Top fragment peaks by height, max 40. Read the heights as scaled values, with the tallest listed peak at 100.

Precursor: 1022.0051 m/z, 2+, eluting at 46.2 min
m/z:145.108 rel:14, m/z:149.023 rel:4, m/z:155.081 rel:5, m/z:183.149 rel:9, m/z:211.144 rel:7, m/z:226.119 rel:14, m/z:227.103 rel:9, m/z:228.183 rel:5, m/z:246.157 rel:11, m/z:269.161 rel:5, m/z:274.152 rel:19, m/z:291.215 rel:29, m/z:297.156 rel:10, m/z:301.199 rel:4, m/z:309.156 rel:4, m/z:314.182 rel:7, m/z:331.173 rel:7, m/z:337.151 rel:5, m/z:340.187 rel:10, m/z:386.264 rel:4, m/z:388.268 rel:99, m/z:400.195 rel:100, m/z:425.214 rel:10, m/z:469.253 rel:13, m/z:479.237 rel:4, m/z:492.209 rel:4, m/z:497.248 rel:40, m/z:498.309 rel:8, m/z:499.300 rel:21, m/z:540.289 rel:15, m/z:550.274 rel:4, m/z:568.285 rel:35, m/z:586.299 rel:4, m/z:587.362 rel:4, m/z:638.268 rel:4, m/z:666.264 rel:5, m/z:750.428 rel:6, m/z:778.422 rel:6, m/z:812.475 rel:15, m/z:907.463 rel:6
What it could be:
  [+144.1021]-EGS[+79.9663]PAPLEPEPGAAQPK[+144.1021] [0.99]
Modified residues: an iTRAQ 4-plex tag on the N-terminus, phosphorylation on S3 and an iTRAQ 4-plex tag on K17 | Elemental formula: C81[13C]6H140N21[15N]2O31P | Precursor error: -0.4 ppm | Share of listed intensity explained: 84% | Neutral mass: 2041.996 Da
Peak identities:
  291.215 y1
  388.268 y2
  587.362 y4
  812.475 y7
  274.152 b1
  331.173 b2
  666.264 b5
  499.300 y3-NH3
  400.195 b3-H3PO4
  497.248 b4-H3PO4
  568.285 b5-H3PO4
  778.422 b7-H3PO4
  907.463 b8-H3PO4
  246.157 a1
  638.268 a5
  155.081 int. PG
  183.149 int. PL-CO
  211.144 int. PL
  226.119 int. QP
  227.103 int. EP
  297.156 int. AQP
  340.187 int. PLE
  425.214 int. PGAAQ
  145.108 cleaved tag

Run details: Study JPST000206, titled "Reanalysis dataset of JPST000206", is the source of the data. Species sampled: Homo sapiens. Quantitative phosphoproteomics comparing a metastatic clone of the colorectal cancer cell line HCT116 with its non-metastatic parent clone. Experimental condition: strain: HCT116; material: cells; extract: IMAC phosphopeptide enrichment; itraq mix: metastatic clone (116, 117) and non-metastatic parent clone (114, 115). Proteins were digested with trypsin. Note that the instrument was LTQ Orbitrap Velos.